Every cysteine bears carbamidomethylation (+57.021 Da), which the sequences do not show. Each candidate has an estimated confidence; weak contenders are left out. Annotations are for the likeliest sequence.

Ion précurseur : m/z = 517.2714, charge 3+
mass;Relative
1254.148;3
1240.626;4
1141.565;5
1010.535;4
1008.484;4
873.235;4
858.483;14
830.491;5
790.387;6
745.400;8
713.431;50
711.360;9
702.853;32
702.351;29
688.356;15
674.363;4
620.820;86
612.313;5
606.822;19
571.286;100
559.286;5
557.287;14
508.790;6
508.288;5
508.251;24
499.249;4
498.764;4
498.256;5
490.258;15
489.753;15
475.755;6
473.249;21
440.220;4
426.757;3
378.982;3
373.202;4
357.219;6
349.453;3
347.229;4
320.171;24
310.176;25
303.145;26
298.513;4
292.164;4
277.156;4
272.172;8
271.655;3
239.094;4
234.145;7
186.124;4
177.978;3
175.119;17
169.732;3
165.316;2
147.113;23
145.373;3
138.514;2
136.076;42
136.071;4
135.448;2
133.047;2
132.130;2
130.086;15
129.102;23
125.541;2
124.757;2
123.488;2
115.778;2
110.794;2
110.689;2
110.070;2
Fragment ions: none
What it could be: no reliable match
Observed mass: 1548.792 Da

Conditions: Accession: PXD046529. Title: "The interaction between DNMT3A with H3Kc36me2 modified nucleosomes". The specimen is from Homo sapiens. The protease here was trypsin. The mass spectrometer was Orbitrap Fusion Lumos.